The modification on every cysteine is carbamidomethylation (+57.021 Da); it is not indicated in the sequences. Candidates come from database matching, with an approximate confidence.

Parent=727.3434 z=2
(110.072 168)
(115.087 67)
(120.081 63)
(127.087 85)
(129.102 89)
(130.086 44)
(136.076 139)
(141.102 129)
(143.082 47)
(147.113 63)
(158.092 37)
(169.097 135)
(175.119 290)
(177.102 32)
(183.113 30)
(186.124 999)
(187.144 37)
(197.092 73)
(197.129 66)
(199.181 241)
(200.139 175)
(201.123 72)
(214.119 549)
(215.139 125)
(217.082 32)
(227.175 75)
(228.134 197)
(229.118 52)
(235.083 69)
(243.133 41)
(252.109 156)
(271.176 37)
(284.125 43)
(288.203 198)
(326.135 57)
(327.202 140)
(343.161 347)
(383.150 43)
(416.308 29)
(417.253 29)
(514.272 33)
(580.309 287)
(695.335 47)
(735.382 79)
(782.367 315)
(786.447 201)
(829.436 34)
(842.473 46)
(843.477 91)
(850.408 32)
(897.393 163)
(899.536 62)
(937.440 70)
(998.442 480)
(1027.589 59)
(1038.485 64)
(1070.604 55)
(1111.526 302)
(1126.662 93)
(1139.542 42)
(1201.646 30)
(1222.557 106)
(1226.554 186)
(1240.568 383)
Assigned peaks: 136.076 [immonium Y] | 158.092 [y1-NH3+] | 175.119 [y1+] | 186.124 [a2+] | 187.144 [IT-CO internal] | 197.092 [b2-NH3+] | 197.129 [IT-H2O internal] | 201.123 [VE-CO internal] | 214.119 [b2+] | 215.139 [IT internal] | 217.082 [TD internal] | 229.118 [VE internal] | 243.133 [EI internal] | 271.176 [y2-NH3+] | 288.203 [y2+] | 326.135 [b3-NH3+] | 343.161 [b3+] | 580.309 [y4+] | 695.335 [y5+] | 782.367 [y6+] | 897.393 [y7+] | 998.442 [y8+] | 1111.526 [y9+] | 1222.557 [y10-H2O+] | 1240.568 [y10+]
Putative peptide: NVEITDSDYELR
Probability: 99%
PTMs: none
Elemental formula: C61H96N16O25
Bond coverage: 9 of 11
Measured neutral mass: 1452.672 Da
Order taken from the database: N1-V2, Y9-E10

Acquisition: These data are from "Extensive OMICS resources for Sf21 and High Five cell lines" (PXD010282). The study's record names Spodoptera frugiperda and Trichoplusia ni. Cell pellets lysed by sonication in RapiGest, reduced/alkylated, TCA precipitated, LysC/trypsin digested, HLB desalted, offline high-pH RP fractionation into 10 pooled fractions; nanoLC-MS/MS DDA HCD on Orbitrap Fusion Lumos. enzyme=trypsin. Note that fragments of known charge are reported as if singly charged.